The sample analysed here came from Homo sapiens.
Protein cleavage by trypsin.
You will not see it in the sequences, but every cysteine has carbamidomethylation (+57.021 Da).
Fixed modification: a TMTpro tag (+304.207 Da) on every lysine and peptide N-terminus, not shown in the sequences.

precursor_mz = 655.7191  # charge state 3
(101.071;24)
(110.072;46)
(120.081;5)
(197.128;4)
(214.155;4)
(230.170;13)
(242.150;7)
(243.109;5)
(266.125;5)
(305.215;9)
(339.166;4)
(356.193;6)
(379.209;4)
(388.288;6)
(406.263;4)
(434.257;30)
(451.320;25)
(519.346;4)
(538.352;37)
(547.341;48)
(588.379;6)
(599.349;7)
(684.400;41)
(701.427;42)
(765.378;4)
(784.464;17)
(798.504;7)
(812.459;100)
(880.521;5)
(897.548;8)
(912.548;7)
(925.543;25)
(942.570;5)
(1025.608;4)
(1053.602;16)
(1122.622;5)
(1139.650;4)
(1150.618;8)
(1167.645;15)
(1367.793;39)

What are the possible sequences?
ELHQLQNLFSK (99%)

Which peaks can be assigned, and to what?
imm Q at 101.07; imm H at 110.07; imm F at 120.08; int. QL-CO at 214.16; int. QL at 242.15; int. QN at 243.11; int. HQ at 266.13; intact tag at 305.22; int. LQN at 356.19; int. LHQ at 379.21; a1 at 406.26; b1 at 434.26; y1 at 451.32; a2 at 519.35; y2 at 538.35; b2 at 547.34; b3 at 684.40; a4 at 784.46; y4 at 798.50; b4 at 812.46; a5 at 897.55; y5 at 912.55; b5 at 925.54; a6 at 1025.61; b6 at 1053.60; a7 at 1139.65; b7-NH3 at 1150.62; b7 at 1167.65

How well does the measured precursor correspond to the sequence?
The theoretical value, m/z 655.7186, yields a relative error of +0.7 ppm.

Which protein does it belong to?
GPI ethanolamine phosphate transferase 3, catalytic subunit (PIGO, Q8TEQ8), residues 392 to 402.

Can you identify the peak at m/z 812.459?
mz=812.459; ion=b4; description=the first 4 residues (ELHQ), charge 1+

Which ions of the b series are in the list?
b1, b2, b3, b4, b5, b6 and b7.